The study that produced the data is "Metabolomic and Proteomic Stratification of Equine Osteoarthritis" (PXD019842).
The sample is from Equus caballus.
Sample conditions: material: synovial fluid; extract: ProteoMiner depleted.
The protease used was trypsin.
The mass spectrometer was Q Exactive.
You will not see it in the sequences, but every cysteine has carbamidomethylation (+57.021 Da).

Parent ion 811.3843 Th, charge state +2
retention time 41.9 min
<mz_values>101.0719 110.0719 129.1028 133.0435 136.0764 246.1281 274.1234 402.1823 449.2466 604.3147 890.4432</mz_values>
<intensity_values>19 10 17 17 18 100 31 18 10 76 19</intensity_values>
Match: CLQSGWSAQPSCIK
P(correct): 85%
Theoretical neutral mass: 1620.7388 Da
Error: +9.4 ppm
Backbone bonds with an ion: 4 of 13
Protein match: Complement factor H (CFH, F7E3H8)
Protein positions: 502-515
Taxon: Equus caballus
Observed mass: 1620.754 Da
Marked peaks:
ion	m/z
a2	246.1281
y5	604.3147
b2	274.1234
y8	890.4432
Q immonium	101.0719
b3	402.1823
y1-H2O	129.1028
a1	133.0435